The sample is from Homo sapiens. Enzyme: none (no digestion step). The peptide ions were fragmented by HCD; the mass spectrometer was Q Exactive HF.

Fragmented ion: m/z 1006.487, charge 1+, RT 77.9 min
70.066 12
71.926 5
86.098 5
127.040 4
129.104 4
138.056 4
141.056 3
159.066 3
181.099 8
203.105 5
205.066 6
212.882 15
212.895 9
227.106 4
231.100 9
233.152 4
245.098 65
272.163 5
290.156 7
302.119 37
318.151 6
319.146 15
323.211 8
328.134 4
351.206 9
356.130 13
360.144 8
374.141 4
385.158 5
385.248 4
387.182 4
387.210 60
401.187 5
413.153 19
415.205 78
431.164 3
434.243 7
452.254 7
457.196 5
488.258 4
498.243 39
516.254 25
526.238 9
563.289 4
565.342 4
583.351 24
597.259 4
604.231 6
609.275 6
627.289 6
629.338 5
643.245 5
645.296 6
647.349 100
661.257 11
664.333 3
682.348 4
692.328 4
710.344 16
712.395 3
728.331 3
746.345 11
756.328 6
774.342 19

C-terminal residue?
Leucine or isoleucine, written L/I.

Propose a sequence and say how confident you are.
1) TEEPM(ox)GITL, confident

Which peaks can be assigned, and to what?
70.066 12 immonium P
71.926 5 none
86.098 5 immonium L/I
127.040 4 none
129.104 4 none
138.056 4 none
141.056 3 none
159.066 3 none
181.099 8 none
203.105 5 a2
205.066 6 none
212.882 15 none
212.895 9 none
227.106 4 none
231.100 9 b2
233.152 4 y2
245.098 65 none
272.163 5 internal GIT
290.156 7 none
302.119 37 internal PM(ox)G
318.151 6 internal M(ox)GI
319.146 15 none
323.211 8 none
328.134 4 none
351.206 9 none
356.130 13 internal EPM(ox)-H2O
360.144 8 b3
374.141 4 internal EPM(ox)
385.158 5 none
385.248 4 y4-H2O
387.182 4 none
387.210 60 none
401.187 5 none
413.153 19 none
415.205 78 internal PM(ox)GI
431.164 3 internal EPM(ox)G
434.243 7 none
452.254 7 none
457.196 5 b4
488.258 4 none
498.243 39 none
516.254 25 internal PM(ox)GIT
526.238 9 none
563.289 4 none
565.342 4 none
583.351 24 y6-CH4SO
597.259 4 b6-CH4SO
604.231 6 b5
609.275 6 none
627.289 6 none
629.338 5 y6-H2O
643.245 5 b6-H2O
645.296 6 none
647.349 100 y6
661.257 11 b6
664.333 3 none
682.348 4 none
692.328 4 none
710.344 16 b7-CH4SO
712.395 3 y7-CH4SO
728.331 3 none
746.345 11 a7
756.328 6 b7-H2O
774.342 19 b7

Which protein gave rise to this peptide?
55 kDa erythrocyte membrane protein (MPP1, Q00013), residues 78 to 86.